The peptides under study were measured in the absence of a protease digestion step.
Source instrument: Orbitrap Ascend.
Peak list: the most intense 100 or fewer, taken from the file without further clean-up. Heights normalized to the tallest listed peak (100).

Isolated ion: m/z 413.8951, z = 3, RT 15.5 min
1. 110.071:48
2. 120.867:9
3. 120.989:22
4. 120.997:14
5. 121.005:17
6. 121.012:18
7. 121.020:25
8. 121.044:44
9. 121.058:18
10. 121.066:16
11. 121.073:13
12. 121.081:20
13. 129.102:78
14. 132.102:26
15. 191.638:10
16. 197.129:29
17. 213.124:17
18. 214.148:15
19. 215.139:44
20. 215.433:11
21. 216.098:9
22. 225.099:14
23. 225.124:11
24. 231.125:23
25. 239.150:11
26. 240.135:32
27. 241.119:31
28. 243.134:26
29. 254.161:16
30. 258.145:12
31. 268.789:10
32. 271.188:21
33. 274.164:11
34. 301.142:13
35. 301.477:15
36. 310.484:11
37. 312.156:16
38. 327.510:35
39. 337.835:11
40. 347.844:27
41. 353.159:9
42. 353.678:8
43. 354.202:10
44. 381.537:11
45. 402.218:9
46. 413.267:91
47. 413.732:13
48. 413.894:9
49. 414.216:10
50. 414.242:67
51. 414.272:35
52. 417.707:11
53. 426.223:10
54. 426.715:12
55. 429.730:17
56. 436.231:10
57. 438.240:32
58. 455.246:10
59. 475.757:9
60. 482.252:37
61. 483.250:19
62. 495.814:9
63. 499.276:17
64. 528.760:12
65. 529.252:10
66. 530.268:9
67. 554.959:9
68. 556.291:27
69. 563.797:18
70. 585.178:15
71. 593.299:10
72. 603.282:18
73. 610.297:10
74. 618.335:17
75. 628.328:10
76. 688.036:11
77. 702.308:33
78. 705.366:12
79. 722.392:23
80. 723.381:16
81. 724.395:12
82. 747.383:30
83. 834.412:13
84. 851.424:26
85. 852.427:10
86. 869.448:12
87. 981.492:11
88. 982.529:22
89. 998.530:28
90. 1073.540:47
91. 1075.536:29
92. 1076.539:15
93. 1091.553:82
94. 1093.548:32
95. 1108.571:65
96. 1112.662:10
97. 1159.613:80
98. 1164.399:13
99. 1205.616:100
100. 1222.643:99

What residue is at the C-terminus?
Leucine or isoleucine, i.e. L/I.

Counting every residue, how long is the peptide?
10 residues.

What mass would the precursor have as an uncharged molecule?
1238.663 Da, where the mass equals 3 times (m/z − 1.00728).

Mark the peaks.
b9-NH3 = 1091.553, b9 = 1108.571, imm H = 110.071, b7-H2O++ = 438.240, y9-H2O = 1093.548, b2-H2O = 240.135, b2-NH3 = 241.119, y9++ = 556.291, y7-H2O = 851.424, y1 = 132.102, y2-NH3 = 243.134, y6-H2O = 722.392, y8 = 982.529, y6-NH3 = 723.381, b2 = 258.145, y7-NH3++ = 426.715, y7 = 869.448, b5 = 628.328, y7-H2O++ = 426.223, b3-NH3 = 354.202, y7-H2O M+1 = 852.427, int(HSQ) = 353.159, parent+++ = 413.894

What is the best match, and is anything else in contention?
KELEQKHSQL, probability 99%